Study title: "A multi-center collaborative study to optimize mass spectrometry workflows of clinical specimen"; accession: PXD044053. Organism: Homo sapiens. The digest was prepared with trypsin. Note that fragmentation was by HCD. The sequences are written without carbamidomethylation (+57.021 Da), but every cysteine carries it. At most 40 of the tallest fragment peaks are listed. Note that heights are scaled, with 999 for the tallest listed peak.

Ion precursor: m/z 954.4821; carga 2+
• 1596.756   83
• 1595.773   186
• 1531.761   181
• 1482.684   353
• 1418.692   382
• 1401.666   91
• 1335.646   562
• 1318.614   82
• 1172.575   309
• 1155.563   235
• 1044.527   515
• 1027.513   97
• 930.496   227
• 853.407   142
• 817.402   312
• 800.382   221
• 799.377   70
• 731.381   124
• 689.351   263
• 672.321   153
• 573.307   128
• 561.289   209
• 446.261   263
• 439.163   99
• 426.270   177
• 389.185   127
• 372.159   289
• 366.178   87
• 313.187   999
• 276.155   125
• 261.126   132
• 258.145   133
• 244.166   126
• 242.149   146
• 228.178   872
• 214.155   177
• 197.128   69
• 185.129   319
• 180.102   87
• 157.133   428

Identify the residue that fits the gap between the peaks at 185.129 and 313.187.
The two peaks differ by 128.058; this matches glutamine (Q), residue mass 128.059.

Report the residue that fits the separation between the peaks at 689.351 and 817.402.
The gap equals 128.051 and corresponds to glutamine (Q), which has a residue mass of 128.059.

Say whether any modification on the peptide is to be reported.
Yes: oxidation on M5.

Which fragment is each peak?
276.155 -> y2; 446.261 -> y4; 561.289 -> y5; 689.351 -> y6; 817.402 -> y7; 930.496 -> y8; 1044.527 -> y9; 1172.575 -> y10; 1335.646 -> y11; 1482.684 -> y12; 1595.773 -> y13; 185.129 -> b2; 313.187 -> b3; 426.270 -> b4; 573.307 -> b5; 258.145 -> y2-H2O; 672.321 -> y6-NH3; 800.382 -> y7-NH3; 1027.513 -> y9-NH3; 1155.563 -> y10-NH3; 1318.614 -> y11-NH3; 1418.692 -> y12-CH4SO; 853.407 -> y14-H2O²⁺; 157.133 -> a2; 214.155 -> internal IQ-CO; 242.149 -> internal IQ; 261.126 -> internal IM[+15.9949]; 389.185 -> internal QIM[+15.9949]; 439.163 -> internal M[+15.9949]YQ

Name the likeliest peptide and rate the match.
AIQIM[+15.9949]YQNLQQDGLEK [secure]

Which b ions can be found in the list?
b2, b3, b4 and b5.

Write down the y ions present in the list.
y2, y4, y5, y6, y7, y8, y9, y10, y11, y12 and y13.